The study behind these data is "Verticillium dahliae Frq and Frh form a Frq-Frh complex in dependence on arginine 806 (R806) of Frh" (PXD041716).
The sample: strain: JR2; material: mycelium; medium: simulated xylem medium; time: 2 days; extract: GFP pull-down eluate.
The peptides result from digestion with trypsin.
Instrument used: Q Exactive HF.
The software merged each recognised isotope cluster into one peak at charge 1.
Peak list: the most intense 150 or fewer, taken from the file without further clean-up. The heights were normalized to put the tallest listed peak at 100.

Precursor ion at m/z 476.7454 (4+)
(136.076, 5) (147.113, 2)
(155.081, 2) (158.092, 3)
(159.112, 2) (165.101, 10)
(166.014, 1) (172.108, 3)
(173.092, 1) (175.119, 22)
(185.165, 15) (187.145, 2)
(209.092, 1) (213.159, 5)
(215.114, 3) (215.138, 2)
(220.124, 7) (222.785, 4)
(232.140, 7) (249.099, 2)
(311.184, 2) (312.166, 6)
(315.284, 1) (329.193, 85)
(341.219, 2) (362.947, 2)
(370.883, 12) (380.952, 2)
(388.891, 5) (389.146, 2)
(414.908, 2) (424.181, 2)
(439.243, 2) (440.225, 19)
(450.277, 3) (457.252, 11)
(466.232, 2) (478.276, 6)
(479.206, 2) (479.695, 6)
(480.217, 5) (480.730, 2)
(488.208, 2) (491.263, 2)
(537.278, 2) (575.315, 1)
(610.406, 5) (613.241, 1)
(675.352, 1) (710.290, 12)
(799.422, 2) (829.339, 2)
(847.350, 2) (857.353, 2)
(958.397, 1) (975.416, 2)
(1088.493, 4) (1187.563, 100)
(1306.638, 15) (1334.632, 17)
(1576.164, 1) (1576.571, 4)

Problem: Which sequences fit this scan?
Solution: {"VIQHPSHC(+57.02)LDFLQPGR": "99%"}

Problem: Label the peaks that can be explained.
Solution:
| m/z | ion |
|---|---|
| 155.081 | internal-PG |
| 158.092 | y1-NH3 |
| 165.101 | y3++ |
| 175.119 | y1 |
| 185.165 | a2 |
| 213.159 | b2 |
| 215.114 | y2-NH3 |
| 232.140 | y2 |
| 311.184 | y3-H2O |
| 312.166 | y3-NH3 |
| 329.193 | y3 |
| 341.219 | b3 |
| 389.146 | internal-C(+57.02)LD |
| 439.243 | y4-H2O |
| 440.225 | y4-NH3 |
| 457.252 | y4 |
| 710.290 | internal-PSHC(+57.02)LD |
| 799.422 | b7 |
| 1187.563 | b10 |
| 1306.638 | a11 |
| 1334.632 | b11 |

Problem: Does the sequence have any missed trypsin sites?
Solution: None present.

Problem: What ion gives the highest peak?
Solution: The ion at m/z 1187.563 is b10, corresponding to the first 10 residues (VIQHPSHCLD), charge 1+.

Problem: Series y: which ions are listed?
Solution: y1, y2, y3 and y4.

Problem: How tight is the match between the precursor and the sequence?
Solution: The m/z should be 476.7453 in theory, so the error is +0.1 ppm.